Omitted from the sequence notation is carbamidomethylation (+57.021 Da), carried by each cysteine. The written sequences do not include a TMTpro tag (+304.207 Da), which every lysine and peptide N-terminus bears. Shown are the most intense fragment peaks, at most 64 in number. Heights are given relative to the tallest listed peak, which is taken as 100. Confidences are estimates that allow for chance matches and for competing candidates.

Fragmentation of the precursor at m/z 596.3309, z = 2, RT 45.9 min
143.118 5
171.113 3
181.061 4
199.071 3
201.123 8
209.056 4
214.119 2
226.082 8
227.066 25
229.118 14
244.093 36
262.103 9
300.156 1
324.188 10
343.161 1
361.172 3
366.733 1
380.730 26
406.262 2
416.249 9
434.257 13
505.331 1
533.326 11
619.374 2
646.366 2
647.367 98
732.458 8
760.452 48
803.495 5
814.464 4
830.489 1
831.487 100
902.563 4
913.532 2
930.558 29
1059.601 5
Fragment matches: 262.10 y2 +EN | 361.17 y3 +V | 434.26 b1 +E | 533.33 b2 +V | 647.37 b3 +N | 760.45 b4 +L | 831.49 b5 +A | 930.56 b6 +V | 1059.60 b7 +E | 244.09 y2-H2O | 343.16 y3-H2O | 814.46 b5-NH3 | 913.53 b6-NH3 | 406.26 a1 | 505.33 a2 | 619.37 a3 | 732.46 a4 | 803.50 a5 | 902.56 a6 | 143.12 AV-CO internal | 171.11 AV internal | 201.12 VE-CO internal | 214.12 VN internal | 229.12 VE internal | 300.16 AVE internal
Best candidate: EVNLAVEN, very strong
PTMs: only the fixed ones
Explained intensity: 82%
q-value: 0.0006
Source protein: 4-trimethylaminobutyraldehyde dehydrogenase (Aldh9a1, Q9JLJ2)
Species: Mus musculus
Precursor neutral mass: 1190.647 Da
Specificity: one end was not made by the enzyme
Stretches of unproven order: none

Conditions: Organism: Mus musculus. Streptavidin bead enrichment of biotinylated proteins, on-bead trypsin digestion, TMTpro labelling, pooling, high-pH reversed-phase fractionation (6 or 12 fractions); nanoLC on Accucore C18 with FAIMS on Orbitrap Exploris 480 or Ascend, HCD MS2. Recorded for this sample: extract: streptavidin-enriched biotinylated proteins; fraction: fraction 1. The enzyme used for digestion was trypsin. The data were collected using HCD fragmentation.